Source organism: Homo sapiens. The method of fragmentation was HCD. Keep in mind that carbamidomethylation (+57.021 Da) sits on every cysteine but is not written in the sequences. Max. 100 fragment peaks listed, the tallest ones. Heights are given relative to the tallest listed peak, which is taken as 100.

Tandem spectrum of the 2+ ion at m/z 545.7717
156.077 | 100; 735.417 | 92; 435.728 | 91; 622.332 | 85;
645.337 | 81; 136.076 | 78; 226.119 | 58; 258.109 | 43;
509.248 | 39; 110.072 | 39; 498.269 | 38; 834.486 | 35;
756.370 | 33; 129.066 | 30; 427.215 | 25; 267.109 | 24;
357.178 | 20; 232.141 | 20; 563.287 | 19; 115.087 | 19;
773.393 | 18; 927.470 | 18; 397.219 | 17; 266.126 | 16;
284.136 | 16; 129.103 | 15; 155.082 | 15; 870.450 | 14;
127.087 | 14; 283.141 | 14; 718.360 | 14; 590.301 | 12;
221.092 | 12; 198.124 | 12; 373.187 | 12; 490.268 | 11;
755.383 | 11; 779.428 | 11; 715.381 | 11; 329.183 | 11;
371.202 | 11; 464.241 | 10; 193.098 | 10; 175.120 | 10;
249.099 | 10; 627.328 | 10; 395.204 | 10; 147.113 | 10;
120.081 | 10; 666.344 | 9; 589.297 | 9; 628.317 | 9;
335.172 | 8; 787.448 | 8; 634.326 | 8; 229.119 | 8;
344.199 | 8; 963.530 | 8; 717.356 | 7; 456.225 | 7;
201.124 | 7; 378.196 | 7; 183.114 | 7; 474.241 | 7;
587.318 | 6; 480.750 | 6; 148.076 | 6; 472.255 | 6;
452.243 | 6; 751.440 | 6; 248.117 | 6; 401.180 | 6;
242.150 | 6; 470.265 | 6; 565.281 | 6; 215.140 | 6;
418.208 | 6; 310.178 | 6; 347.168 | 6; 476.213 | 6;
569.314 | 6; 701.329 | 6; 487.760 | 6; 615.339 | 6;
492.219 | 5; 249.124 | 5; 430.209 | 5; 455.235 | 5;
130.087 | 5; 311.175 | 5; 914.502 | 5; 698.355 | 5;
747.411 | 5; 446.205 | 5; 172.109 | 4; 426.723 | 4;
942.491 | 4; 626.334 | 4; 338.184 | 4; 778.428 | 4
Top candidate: YGPQFTLQH
Confidence: confident, 99%
Monoisotopic mass: 1089.5243 Da
Intensity explained: 53%
Backbone bonds with an ion: 8 of 8
Fragment assignments:
m/z 110.072: H immonium
m/z 120.081: F immonium
m/z 127.087: internal-GP-CO
m/z 136.076: Y immonium
m/z 155.082: internal-GP
m/z 156.077: y1
m/z 193.098: a2
m/z 198.124: internal-PQ-CO
m/z 215.140: internal-TL
m/z 221.092: b2
m/z 226.119: internal-PQ
m/z 242.150: internal-LQ
m/z 249.124: internal-FT
m/z 266.126: y2-H2O
m/z 267.109: y2-NH3
m/z 283.141: internal-GPQ
m/z 284.136: y2
m/z 373.187: internal-PQF
m/z 378.196: y6-H2O++
m/z 397.219: y3
m/z 418.208: a4
m/z 426.723: y7-H2O++
m/z 427.215: y7-NH3++
m/z 430.209: internal-GPQF
m/z 435.728: y7++
m/z 446.205: b4
m/z 455.235: y8-H2O++
m/z 464.241: y8++
m/z 490.268: internal-QFTL
m/z 498.269: y4
m/z 587.318: internal-PQFTL
m/z 627.328: y5-H2O
m/z 645.337: y5
m/z 715.381: internal-PQFTLQ
m/z 755.383: y6-H2O
m/z 756.370: y6-NH3
m/z 773.393: y6
m/z 870.450: y7
m/z 927.470: y8